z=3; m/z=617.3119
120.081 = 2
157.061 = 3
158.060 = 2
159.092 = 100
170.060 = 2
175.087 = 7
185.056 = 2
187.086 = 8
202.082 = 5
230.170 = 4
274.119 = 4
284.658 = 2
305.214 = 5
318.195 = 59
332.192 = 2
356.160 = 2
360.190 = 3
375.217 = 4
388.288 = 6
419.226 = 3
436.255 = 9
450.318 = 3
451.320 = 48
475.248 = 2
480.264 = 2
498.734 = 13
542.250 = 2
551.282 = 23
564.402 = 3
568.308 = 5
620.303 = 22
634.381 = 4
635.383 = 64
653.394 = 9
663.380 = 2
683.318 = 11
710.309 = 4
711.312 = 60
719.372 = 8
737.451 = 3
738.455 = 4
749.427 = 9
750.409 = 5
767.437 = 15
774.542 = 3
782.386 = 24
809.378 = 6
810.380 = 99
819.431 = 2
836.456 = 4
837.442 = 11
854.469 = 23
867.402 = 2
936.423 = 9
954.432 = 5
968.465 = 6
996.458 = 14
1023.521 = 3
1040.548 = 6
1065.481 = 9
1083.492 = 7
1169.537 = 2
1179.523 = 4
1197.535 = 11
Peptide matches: {"(+304.21)-MDC(+57.02)VWSNW(+15.99)K(+304.21)": 0.90}
Modified residues: a TMTpro tag on the N-terminus, carbamidomethylation on C3, oxidation on W8 and a TMTpro tag on K9
Molecular formula: C70[13C]14H126N16[15N]4O22S2
Error: -0.5 ppm
From protein: Reticulon (Rtn1, A3QM89)
Residues whose order the peaks leave open: none
Annotation:
159.092 → Imm-W
202.082 → internal-SN
274.119 → internal-WS
305.214 → whole tag
419.226 → y4-NH3 2+
436.255 → b1
451.320 → y1
551.282 → b2
635.383 → y2-H2O
653.394 → y2
683.318 → a3
711.312 → b3
749.427 → y3-H2O
750.409 → y3-NH3
767.437 → y3
782.386 → a4
810.380 → b4
836.456 → y4-H2O
837.442 → y4-NH3
854.469 → y4
968.465 → a5
996.458 → b5
1023.521 → y5-NH3
1040.548 → y5
1065.481 → b6-H2O
1083.492 → b6
1169.537 → a7
1179.523 → b7-H2O
1197.535 → b7

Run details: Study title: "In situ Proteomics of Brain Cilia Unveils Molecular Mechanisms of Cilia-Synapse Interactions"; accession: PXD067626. The sample material stems from Mus musculus. Sample conditions: extract: streptavidin-enriched biotinylated proteins; fraction: fraction 10. Proteins were digested with trypsin. For these spectra the fragmentation method was HCD.